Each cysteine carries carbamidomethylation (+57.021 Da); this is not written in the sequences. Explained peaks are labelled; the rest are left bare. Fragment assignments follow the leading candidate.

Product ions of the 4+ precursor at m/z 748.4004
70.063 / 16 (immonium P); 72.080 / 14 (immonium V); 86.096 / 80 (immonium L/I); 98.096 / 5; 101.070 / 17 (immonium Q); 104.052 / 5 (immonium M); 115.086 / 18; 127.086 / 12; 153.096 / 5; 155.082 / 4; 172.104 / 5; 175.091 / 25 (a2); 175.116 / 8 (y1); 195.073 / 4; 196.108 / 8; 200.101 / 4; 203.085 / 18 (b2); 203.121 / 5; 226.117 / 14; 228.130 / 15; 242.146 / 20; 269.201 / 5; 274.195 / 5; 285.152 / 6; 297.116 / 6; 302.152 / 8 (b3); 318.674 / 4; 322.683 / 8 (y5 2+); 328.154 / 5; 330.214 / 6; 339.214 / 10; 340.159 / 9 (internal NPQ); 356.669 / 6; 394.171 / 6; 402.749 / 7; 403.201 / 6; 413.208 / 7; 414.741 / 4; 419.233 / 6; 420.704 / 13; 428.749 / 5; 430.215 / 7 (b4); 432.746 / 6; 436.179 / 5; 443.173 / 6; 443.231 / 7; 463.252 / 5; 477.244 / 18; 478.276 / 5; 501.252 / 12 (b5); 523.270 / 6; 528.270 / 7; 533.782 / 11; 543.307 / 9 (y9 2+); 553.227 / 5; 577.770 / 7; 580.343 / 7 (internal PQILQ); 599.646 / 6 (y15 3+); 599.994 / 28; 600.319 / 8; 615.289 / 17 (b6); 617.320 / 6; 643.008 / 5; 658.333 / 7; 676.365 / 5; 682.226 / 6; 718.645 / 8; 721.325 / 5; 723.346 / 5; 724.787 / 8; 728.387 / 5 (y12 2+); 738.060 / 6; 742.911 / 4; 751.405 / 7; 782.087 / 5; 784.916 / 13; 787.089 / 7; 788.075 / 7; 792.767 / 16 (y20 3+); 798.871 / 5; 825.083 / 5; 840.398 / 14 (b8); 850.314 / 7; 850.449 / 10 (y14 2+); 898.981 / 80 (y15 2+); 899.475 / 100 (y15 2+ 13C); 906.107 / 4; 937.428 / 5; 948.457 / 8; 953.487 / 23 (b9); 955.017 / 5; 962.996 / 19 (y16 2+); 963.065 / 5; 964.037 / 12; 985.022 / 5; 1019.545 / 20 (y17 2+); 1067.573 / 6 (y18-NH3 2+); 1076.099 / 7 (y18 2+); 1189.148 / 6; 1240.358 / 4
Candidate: AMVQANPQILQPMLQELGK[+14.0157]QNPQLMR (0.50); or AMVQANPQILQPMLQE[+14.0157]LGKQNPQLMR (0.35); or something unlisted (0.15)
The peaks do not settle the modification site.
Measured neutral mass: 2989.572 Da

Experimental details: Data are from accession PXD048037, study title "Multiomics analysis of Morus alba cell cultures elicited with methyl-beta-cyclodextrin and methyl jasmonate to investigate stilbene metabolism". Sampled organism(s): Morus alba. Conditions of this sample: material: suspension culture cells; extract: total protein, phenol extraction, tryptic digest. Proteins were proteolysed with trypsin. The instrument was 6550 iFunnel Q-TOF LC/MS, and the fragmentation method was CID.